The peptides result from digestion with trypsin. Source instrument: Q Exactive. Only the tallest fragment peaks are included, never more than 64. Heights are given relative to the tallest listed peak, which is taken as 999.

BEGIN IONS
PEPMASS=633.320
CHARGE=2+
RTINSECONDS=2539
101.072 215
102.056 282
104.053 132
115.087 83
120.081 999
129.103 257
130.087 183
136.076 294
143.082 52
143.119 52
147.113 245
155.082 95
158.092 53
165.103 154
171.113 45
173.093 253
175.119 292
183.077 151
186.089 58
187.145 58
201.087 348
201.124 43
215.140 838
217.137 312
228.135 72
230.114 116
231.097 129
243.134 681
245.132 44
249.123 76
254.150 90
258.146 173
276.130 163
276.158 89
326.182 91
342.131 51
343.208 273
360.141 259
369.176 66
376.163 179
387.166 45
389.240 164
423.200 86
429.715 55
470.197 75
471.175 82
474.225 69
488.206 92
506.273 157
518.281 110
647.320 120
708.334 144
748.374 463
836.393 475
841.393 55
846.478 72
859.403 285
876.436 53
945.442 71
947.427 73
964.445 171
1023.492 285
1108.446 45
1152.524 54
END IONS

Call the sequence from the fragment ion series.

The precursor ion at m/z 633.320 carries charge 2+, so its neutral mass is 1264.625 Da.

y-ion ladder, read starting at the C-terminus, from H2O plus a proton (19.018):
y1 147.113: +128.095 = K
y2 276.158: +129.045 = E
y3 389.240: +113.082 = L/I
y4 518.281: +129.041 = E
y5 647.320: +129.039 = E
y6 748.374: +101.054 = T
y7 876.436: +128.062 = Q
y8 1023.492: +147.056 = F
y9 1152.524: +129.032 = E
Gap from the last y ion to MH+: 113.11 = L/I

Record: peptide IEFQTEEIEK, matched; mass 1264.619 Da, calculated. The steps do not tell L from I, so the letters chosen there are not shown by the ladders.

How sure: 99%
Identified fragments:
147.113  y1
276.158  y2
389.240  y3
518.281  y4
647.320  y5
748.374  y6
876.436  y7
1023.492  y8
1152.524  y9
243.134  b2
129.103  y1-H2O
130.087  y1-NH3
258.146  y2-H2O
859.403  y7-NH3
429.715  y7-H2O++
215.140  a2
230.114  internal QT
231.097  internal TE
342.131  internal TEE-H2O
360.141  internal TEE
101.072  Q immonium
102.056  E immonium
120.081  F immonium